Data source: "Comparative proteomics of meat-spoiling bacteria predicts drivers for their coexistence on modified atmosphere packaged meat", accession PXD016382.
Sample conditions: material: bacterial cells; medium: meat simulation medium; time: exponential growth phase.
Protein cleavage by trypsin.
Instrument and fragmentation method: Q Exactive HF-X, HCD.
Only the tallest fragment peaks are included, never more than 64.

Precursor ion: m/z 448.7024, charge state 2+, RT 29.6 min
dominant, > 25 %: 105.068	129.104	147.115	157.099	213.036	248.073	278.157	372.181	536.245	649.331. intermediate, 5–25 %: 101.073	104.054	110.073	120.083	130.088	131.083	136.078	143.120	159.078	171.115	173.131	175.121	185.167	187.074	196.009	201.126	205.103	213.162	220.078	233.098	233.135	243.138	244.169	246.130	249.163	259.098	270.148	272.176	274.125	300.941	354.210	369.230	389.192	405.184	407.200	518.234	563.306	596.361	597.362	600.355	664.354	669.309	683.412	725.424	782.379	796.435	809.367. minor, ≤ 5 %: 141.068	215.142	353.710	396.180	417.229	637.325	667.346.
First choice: SC[Carbamidomethyl]IEEMK, 99%
Molecular formula: C35H61N9O14S2
Theoretical neutral mass: 895.3779 Da
Bond coverage: 6 of 6
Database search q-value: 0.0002
Protein: Phosphate-specific transport system accessory protein PhoU (phoU, A0A2R7ZYM6)
Residues: 166-172
Observed mass: 895.390 Da
Residues whose order the peaks leave open: none
Annotation:
mz,ion
104.054,immonium M
129.104,y1-H2O
130.088,y1-NH3
147.115,y1
220.078,a2
248.073,b2
278.157,y2
372.181,internal IEE
389.192,y3-H2O
396.180,y6-H2O 2+
405.184,y6 2+
407.200,y3
518.234,y4-H2O
536.245,y4
649.331,y5
809.367,y6